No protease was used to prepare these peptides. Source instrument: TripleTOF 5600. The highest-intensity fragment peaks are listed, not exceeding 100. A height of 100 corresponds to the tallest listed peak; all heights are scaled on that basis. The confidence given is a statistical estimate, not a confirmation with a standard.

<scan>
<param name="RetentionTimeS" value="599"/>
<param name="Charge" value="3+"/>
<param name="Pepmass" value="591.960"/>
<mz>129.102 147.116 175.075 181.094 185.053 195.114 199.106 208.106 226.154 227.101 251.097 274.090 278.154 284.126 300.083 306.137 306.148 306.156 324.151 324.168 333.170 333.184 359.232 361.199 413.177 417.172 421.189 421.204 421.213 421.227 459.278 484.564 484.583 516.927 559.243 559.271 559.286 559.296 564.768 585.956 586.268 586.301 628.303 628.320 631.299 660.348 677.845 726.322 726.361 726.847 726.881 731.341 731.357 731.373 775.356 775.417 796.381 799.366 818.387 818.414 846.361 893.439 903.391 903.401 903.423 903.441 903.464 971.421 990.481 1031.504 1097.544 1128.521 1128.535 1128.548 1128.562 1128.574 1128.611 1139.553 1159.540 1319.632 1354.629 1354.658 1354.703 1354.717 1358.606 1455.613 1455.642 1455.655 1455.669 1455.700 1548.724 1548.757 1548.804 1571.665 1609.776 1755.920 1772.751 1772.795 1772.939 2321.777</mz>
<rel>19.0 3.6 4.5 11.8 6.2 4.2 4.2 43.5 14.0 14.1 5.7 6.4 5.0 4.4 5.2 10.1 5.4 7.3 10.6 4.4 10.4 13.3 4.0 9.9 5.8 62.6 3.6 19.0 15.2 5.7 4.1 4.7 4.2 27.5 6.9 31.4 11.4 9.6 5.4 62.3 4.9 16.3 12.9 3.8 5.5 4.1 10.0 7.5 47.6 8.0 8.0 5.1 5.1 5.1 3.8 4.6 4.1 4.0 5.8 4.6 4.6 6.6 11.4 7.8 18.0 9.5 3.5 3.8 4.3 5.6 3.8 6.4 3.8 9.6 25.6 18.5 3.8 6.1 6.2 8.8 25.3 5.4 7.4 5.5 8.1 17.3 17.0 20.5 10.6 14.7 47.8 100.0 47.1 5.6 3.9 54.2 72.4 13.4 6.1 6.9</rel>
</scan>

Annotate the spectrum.
147.116: y1, 333.170: y3, 559.271: y5, 731.357: y7, 846.361: y8, 903.401: y9, 1031.504: y10, 1128.548: y11, 564.768: y11^2, 1354.658: y13, 677.845: y13^2, 726.361: y14^2, 1548.757: y15, 516.927: y15^3, 129.102: y1-18, 208.106: b2-18, 306.148: b3-17, 628.303: b6-18, 1097.544: b11-17, 1609.776: b16-18, 585.956: prec-18^3, 586.268: prec-17^3, 284.126: int PEG, 324.151: int PPE, 421.204: int PPPE

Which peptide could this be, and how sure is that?
QPPPPEPKGDATPEGEK
Match probability: 0.99